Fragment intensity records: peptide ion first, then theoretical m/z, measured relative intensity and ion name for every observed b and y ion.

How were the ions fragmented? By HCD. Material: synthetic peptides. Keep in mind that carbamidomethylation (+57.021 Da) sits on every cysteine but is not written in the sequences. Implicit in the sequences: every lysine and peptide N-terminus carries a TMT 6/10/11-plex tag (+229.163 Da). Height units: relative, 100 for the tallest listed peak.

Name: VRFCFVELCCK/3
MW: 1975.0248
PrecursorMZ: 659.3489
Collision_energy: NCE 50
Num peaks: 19
243.174 65 b2^2
316.708 13 b3^2
329.239 80 b1
348.672 2 y3^2
376.276 100 y1
396.723 46 b4^2
470.257 31 b5^2
485.340 24 b2
519.791 22 b6^2
536.306 72 y2
584.313 26 b7^2
632.408 41 b3
696.337 52 y3
792.439 19 b4
809.421 13 y4
938.464 9 y5
939.507 31 b5
1038.576 15 b6
1167.618 30 b7

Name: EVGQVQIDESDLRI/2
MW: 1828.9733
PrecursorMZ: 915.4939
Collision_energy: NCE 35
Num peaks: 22
288.203 39 y2
359.213 42 b1
401.287 100 y3
458.281 24 b2
515.303 9 b3
516.314 3 y4
603.346 11 y5
643.361 34 b4
732.389 40 y6
742.430 24 b5
847.416 7 y7
849.947 11 b13^2
870.488 22 b6
960.500 4 y8
983.572 8 b7
1088.558 5 y9
1098.599 20 b8
1187.627 4 y10
1227.642 3 b9
1372.707 7 y12
1429.701 13 b11
1471.775 6 y13

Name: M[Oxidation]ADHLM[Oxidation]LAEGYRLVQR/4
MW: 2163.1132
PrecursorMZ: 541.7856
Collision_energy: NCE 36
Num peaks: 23
175.119 48 y1
303.178 6 y2
350.668 65 b4^2
377.206 4 b1
402.246 10 y3
407.210 15 b5^2
417.751 2 y6^2
446.262 52 y7^2
448.243 2 b2
480.728 21 b6^2
488.938 4 y12^3
510.783 17 y8^2
515.330 17 y4
534.624 10 y13^3
537.270 15 b7^2
546.301 60 y9^2
550.604 2 b12^3
563.270 35 b3
596.646 12 y15^3
602.844 100 y10^2
676.361 65 y11^2
700.329 29 b4
732.903 25 y12^2

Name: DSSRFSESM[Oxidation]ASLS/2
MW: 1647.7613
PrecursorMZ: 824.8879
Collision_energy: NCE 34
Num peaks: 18
106.050 5 y1
219.134 33 y2
306.166 5 y3
345.197 100 b1
432.229 12 b2
455.235 14 b6^2
519.261 14 b3
519.756 67 b7^2
563.272 47 b8^2
636.790 40 b9^2
672.309 30 b10^2
715.825 88 b11^2
772.367 35 b12^2
909.463 5 b6
1038.505 12 b7
1125.537 7 b8
1343.610 5 b10
1430.642 30 b11

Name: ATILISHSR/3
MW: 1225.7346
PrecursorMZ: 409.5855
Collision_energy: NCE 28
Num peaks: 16
175.119 6 y1
200.109 10 y3^2
243.625 19 y4^2
262.151 11 y2
300.167 12 y5^2
301.207 4 b1
356.709 5 y6^2
399.210 23 y3
402.255 35 b2
486.242 100 y4
515.339 91 b3
599.326 43 y5
628.423 60 b4
712.410 7 y6
741.507 4 b5
828.539 2 b6